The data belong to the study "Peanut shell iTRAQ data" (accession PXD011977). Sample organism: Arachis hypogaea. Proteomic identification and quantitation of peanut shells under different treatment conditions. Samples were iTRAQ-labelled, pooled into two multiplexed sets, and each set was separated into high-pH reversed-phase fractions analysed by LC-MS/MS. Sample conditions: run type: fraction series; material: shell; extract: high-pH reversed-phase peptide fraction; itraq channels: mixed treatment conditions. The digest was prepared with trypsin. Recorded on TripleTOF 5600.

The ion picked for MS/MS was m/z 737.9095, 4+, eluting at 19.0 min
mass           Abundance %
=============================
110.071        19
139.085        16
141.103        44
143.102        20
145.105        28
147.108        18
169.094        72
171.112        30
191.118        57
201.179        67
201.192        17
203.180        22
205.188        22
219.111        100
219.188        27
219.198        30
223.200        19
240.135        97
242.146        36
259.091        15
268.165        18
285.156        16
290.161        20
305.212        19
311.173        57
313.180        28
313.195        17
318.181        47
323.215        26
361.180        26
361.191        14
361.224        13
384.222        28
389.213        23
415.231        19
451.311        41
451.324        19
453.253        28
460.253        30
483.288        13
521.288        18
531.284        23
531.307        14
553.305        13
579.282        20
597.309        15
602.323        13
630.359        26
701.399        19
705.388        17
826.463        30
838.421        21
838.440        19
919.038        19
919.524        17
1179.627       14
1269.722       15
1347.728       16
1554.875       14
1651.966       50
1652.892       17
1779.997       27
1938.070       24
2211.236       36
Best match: FAVAAVAAPAAATGGAPAAAAK[iTRAQ8plex]EEEK[iTRAQ8plex]
Conf.: 90%
Runners-up: -
Formula: C117[13C]14H214N34[15N]2O40 | Calculated monoisotopic mass: 2947.6228 Da | Intensity explained: 36% | Backbone bonds with an ion: 12 of 25 | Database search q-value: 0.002 | Organism: Arachis hypogaea
Peak assignments: 191.12 = a2 | 219.11 = b2 | 240.14 = int AAP | 285.16 = int AAAA | 305.21 = whole tag | 318.18 = b3 | 361.22 = a4 | 389.21 = b4 | 451.32 = y1 | 460.25 = b5 | 630.36 = b7 | 701.40 = b8 | 826.46 = y10(2+) | 838.44 = y4 | 1554.88 = y9 | 1651.97 = y10 | 1780.00 = y12 | 1938.07 = y14